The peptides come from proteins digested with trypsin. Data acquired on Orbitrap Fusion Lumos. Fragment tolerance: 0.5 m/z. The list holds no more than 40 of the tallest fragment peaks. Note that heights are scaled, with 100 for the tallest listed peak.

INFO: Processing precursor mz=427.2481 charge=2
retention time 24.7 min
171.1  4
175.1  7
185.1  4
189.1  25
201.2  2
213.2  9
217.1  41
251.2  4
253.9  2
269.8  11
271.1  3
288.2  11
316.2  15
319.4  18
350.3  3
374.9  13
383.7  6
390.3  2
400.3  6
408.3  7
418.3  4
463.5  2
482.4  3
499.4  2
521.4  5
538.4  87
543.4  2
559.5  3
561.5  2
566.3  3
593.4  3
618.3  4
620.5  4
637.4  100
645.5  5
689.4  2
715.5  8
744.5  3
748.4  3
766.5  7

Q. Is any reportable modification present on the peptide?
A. Nope.

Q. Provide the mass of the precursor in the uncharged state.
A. Neutral mass = 2 × (m/z − 1.00728) = 852.482 Da.

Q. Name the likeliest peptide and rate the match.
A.
1. SEVLHIR - near certain, 99%

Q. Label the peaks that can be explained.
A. 175.1 y1, 189.1 a2, 217.1 b2, 269.8 y4++, 271.1 y2-NH3, 288.2 y2, 316.2 b3, 319.4 y5++, 374.9 y6-H2O++, 408.3 y3-NH3, 418.3 precursor-H2O++, 521.4 y4-NH3, 538.4 y4, 566.3 b5, 620.5 y5-NH3, 637.4 y5, 748.4 y6-H2O, 766.5 y6

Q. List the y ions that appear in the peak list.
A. y1, y2, y4, y5 and y6.

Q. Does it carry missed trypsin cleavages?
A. None.

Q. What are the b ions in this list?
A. b2, b3 and b5.